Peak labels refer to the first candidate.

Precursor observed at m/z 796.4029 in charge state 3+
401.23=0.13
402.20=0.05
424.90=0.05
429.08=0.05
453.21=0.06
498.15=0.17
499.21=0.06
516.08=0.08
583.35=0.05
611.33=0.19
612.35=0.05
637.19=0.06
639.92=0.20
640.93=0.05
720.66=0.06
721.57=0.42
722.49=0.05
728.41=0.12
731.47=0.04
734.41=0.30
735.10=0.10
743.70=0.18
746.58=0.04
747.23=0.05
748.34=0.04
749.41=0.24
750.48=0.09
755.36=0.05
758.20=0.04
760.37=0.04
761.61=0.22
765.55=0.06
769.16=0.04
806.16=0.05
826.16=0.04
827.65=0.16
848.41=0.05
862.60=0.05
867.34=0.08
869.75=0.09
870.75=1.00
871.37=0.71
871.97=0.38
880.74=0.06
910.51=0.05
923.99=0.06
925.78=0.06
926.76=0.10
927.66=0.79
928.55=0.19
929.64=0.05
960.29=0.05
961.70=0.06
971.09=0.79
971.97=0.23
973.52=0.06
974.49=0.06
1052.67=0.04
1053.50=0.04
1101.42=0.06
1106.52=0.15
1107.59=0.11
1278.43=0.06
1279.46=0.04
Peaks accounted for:
| m/z | ion |
|---|---|
| 429.08 | b4-H2O |
| 516.08 | b5-H2O |
| 611.33 | y10++ |
| 639.92 | y11++ |
| 721.57 | y12++ |
| 731.47 | y6-H2O |
| 734.41 | b7 |
| 749.41 | y6 |
| 750.48 | y6 isotope |
| 761.61 | b14-H2O++ |
| 827.65 | y14++ |
| 848.41 | y7 |
| 870.75 | y15++ |
| 927.66 | y16++ |
| 971.09 | y17++ |
| 1052.67 | y18++ |
| 1106.52 | y9 |
| 1107.59 | y9 isotope |
ID: EGPYSISVLYGDEEVPR[+10.0083]SPFK[+8.0142]
Match probability: 0.99
Other candidates: none close
Modified residues: a heavy SILAC label on R17 and a heavy SILAC label on K21
Precursor mass error: +2.4 ppm
Backbone bonds with an ion: 11 of 20
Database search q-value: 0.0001
Protein's organism: Homo sapiens
Precursor neutral mass: 2386.187 Da
Residues whose order the peaks leave open: E1-P3, V8-L9, P16-K21

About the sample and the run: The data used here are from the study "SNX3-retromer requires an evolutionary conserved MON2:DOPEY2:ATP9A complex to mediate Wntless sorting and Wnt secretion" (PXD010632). The sample material stems from Homo sapiens. The sample: strain: RPE-1; material: cell lysate; extract: GFP nanotrap immunoprecipitation; silac channels: GFP (light), GFP-SNX3 (medium), GFP-SNX12 (heavy). Enzymatic digestion was performed using trypsin. The measurements used LTQ Orbitrap Velos as the mass spectrometer and CID for fragmentation. Fragments were measured at unit resolution, so match them within 0.5 m/z.